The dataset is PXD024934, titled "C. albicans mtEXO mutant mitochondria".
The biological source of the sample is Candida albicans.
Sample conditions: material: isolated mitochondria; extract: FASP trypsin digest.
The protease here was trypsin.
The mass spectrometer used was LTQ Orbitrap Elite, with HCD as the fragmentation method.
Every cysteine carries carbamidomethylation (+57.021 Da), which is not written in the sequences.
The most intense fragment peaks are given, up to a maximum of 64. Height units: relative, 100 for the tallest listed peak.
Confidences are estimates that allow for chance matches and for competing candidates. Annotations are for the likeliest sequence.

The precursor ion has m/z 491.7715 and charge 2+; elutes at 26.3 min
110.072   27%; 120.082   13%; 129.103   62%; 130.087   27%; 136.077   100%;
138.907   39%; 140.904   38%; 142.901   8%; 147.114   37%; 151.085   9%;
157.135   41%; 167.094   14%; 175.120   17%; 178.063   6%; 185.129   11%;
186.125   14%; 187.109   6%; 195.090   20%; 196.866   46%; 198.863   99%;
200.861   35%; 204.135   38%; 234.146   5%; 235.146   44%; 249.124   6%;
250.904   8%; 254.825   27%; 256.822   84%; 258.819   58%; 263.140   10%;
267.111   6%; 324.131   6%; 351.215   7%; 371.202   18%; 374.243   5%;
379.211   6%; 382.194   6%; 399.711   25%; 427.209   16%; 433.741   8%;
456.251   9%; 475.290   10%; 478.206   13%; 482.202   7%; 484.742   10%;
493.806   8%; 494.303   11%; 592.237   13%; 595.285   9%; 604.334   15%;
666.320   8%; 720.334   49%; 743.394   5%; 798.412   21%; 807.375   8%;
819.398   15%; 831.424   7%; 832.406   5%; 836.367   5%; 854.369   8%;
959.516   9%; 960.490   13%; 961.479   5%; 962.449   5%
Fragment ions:
110.072 → imm(H)
129.103 → y1-H2O
130.087 → y1-NH3
147.114 → y1
157.135 → a2
185.129 → b2
186.125 → y2-H2O
187.109 → y2-NH3
204.135 → y2
324.131 → int GHE
351.215 → a4
371.202 → y7++
374.243 → y4
379.211 → b4
399.711 → y8++
456.251 → y9++
475.290 → y5
604.334 → y6
666.320 → b7
798.412 → y8
Best candidate: ALGHETGIGK
Certainty: 99%
Modifications: none
Calculated mass: 981.5243 Da
Mass error: +4.2 ppm
Matched intensity: 30%
Backbone bonds with an ion: 9 of 9
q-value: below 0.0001
Organism: Candida albicans